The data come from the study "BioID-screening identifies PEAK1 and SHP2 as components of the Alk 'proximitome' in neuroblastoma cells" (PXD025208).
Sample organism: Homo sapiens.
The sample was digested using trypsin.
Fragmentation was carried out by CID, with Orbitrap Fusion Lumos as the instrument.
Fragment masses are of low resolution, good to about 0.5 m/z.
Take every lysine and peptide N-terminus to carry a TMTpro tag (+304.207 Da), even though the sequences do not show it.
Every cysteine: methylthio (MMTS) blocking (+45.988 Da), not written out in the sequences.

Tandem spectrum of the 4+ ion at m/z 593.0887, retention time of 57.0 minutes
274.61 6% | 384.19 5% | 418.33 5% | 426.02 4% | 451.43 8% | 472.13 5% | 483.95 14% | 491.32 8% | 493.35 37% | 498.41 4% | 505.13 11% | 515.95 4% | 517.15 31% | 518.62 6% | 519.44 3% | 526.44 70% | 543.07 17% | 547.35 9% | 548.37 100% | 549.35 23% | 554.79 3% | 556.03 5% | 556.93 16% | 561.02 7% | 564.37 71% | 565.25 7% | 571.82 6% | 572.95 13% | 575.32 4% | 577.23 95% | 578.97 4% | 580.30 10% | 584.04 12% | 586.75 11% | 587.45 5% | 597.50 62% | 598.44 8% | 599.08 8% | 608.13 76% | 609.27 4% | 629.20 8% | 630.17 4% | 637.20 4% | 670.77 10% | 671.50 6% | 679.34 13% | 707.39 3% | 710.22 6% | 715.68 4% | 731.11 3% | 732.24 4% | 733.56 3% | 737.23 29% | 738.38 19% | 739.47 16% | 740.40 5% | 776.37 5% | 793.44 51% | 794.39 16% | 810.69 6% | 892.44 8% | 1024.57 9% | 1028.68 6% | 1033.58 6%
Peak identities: y1 +K at 451.43, y2 +P at 548.37, y3 +M at 679.34, y4 +N at 793.44, y5 +V at 892.44, b1 +L at 418.33, b3^2+ +KM at 491.32, b5^2+ +PD at 597.50, b6^2+ +M[+15.9949] at 670.77, b7^3+ +H at 493.35, b8^3+ +V at 526.44, b9^3+ +N at 564.37, b10^3+ +M at 608.13, y2 13C at 549.35, y4 13C at 794.39
Match: LKMPDM[+15.9949]HVNMPK
Estimated probability: 0.95
Runners-up: none
PTMs: oxidation on M6
Elemental formula: C86[13C]21H180N20[15N]6O26S3
Calculated mass: 2368.3251 Da
Error: +0.3 ppm
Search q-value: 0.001